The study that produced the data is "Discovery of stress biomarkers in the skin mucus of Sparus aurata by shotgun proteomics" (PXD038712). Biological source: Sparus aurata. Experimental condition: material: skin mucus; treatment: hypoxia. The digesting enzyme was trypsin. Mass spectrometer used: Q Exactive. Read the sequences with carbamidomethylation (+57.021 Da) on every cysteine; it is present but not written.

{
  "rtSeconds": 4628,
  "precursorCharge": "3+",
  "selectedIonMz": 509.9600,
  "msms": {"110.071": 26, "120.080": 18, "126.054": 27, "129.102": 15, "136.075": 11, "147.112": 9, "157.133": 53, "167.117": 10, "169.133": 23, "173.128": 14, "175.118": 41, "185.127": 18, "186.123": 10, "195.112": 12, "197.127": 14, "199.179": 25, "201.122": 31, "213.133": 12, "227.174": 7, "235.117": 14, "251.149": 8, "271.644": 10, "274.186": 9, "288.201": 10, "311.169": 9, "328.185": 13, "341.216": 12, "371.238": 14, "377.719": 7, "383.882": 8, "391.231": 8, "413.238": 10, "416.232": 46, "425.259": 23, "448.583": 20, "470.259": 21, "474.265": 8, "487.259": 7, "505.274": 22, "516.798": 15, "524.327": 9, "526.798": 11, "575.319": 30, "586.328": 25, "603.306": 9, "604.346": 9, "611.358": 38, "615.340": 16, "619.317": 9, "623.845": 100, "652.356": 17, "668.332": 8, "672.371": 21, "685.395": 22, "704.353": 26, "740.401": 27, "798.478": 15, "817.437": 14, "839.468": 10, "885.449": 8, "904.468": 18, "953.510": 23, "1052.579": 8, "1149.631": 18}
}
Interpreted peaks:
175.118	y1
288.201	y2
425.259	y3
213.133	y3(2+)
524.327	y4
611.358	y5
740.401	y6
839.468	y7
953.510	y8
1052.579	y9
526.798	y9(2+)
1149.631	y10
575.319	y10(2+)
623.845	y11(2+)
416.232	y11(3+)
672.371	y12(2+)
448.583	y12(3+)
185.127	b2
167.117	b2-H2O
157.133	a2
169.133	int. PV-CO
195.112	int. PP
197.127	int. PV
251.149	int. HL
311.169	int. PVN
391.231	int. PPPV
505.274	int. PPPVN
110.071	H immonium
Match: ALPPPVNVESVHLR
Assignment confidence: 99%
Could also be: none in contention
Modifications: none
Elemental formula: C69H114N20O19
Intensity explained: 56%
Cleavages seen: 12 of 13
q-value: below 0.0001
Species: Sparus aurata
Precursor neutral mass: 1526.858 Da
Likely co-fragmented peptide: ISITEALDR (2+, m/z 509.28): b2 201.122, y4 474.265, y5 603.306, y6 704.353, y7 817.437, y8 904.468